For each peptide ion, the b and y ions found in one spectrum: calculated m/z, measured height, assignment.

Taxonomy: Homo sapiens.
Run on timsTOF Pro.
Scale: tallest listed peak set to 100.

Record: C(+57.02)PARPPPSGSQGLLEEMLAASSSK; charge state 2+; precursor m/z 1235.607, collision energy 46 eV
329.128 : 38 <b(3)+>
408.209 : 48 <y(4)+>
485.229 : 22 <b(4)+>
550.283 : 86 <y(6)+>
663.367 : 100 <y(7)+>
1192.553 : 45 <b(12)+>

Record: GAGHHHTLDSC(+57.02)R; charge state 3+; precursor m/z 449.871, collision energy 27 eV
323.146 : 35 <b(4)+>
349.660 : 38 <b(7)++>
422.182 : 44 <y(3)+>
460.205 : 39 <b(5)+>
507.231 : 17 <b(10)++>
513.233 : 14 <y(8)++>
537.209 : 100 <y(4)+>
581.762 : 24 <y(9)++>
597.264 : 42 <b(6)+>
650.293 : 40 <y(5)+>
698.312 : 19 <b(7)+>
751.340 : 44 <y(6)+>
888.399 : 33 <y(7)+>

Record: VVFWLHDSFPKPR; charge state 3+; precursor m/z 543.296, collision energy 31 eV
249.163 : 44 <y(4)++>
272.172 : 31 <y(2)+>
346.213 : 22 <b(3)+>
366.214 : 25 <y(6)++>
400.267 : 17 <y(3)+>
449.235 : 15 <b(7)++>
492.257 : 100 <y(8)++>
492.751 : 31 <b(8)++>
497.319 : 44 <y(4)+>
548.799 : 39 <y(9)++>
641.838 : 27 <y(10)++>
644.388 : 16 <y(5)+>
645.376 : 30 <b(5)+>
715.372 : 22 <y(11)++>
731.420 : 40 <y(6)+>
764.907 : 20 <y(12)++>
846.447 : 46 <y(7)+>
983.506 : 17 <y(8)+>
984.494 : 17 <b(8)+>
1096.590 : 11 <y(9)+>

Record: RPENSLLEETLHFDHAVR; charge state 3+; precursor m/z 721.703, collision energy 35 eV
254.161 : 19 <b(2)+>
372.693 : 53 <y(6)++>
383.204 : 35 <b(3)+>
441.222 : 100 <y(7)++>
470.248 : 43 <b(8)++>
482.283 : 80 <y(4)+>
497.247 : 19 <b(4)+>
497.764 : 19 <y(8)++>
534.770 : 36 <b(9)++>
548.288 : 77 <y(9)++>
584.279 : 53 <b(5)+>
585.293 : 12 <b(10)++>
597.310 : 69 <y(5)+>
612.810 : 43 <y(10)++>
677.331 : 67 <y(11)++>
697.363 : 57 <b(6)+>
710.365 : 41 <b(12)++>
744.379 : 60 <y(6)+>
783.899 : 34 <b(13)++>
790.415 : 31 <y(13)++>
810.447 : 38 <b(7)+>
841.413 : 43 <b(14)++>
881.438 : 9 <y(7)+>
939.489 : 16 <b(8)+>
945.461 : 36 <b(16)++>
955.474 : 35 <y(16)++>
994.522 : 36 <y(8)+>
994.995 : 34 <b(17)++>
1004.000 : 36 <y(17)++>
1068.532 : 16 <b(9)+>
1169.580 : 16 <b(10)+>
1224.612 : 36 <y(10)+>
1282.664 : 9 <b(11)+>

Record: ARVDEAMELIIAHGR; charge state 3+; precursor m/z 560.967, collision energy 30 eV
232.140 : 13 <y(2)+>
286.145 : 22 <b(5)++>
321.664 : 3 <b(6)++>
369.199 : 5 <y(3)+>
390.248 : 34 <y(7)++>
440.236 : 23 <y(4)+>
442.241 : 12 <b(4)+>
451.705 : 14 <b(8)++>
454.769 : 9 <y(8)++>
520.289 : 6 <y(9)++>
553.320 : 100 <y(5)+>
571.283 : 20 <b(5)+>
642.321 : 46 <b(6)+>
666.405 : 32 <y(6)+>
725.380 : 12 <b(13)++>
773.361 : 22 <b(7)+>
779.489 : 13 <y(7)+>
902.404 : 23 <b(8)+>
908.531 : 11 <y(8)+>
1015.488 : 17 <b(9)+>
1039.572 : 11 <y(9)+>
1128.572 : 8 <b(10)+>

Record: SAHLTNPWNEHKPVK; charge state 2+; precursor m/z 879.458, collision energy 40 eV
296.135 : 100 <b(3)+>
343.234 : 91 <y(3)+>
409.219 : 54 <b(4)+>
471.329 : 60 <y(4)+>
510.267 : 47 <b(5)+>
608.388 : 12 <y(5)+>
624.310 : 86 <b(6)+>
721.363 : 56 <b(7)+>
737.430 : 33 <y(6)+>
851.473 : 58 <y(7)+>
907.442 : 78 <b(8)+>
1134.605 : 52 <y(9)+>
1349.696 : 12 <y(11)+>
1415.682 : 25 <b(12)+>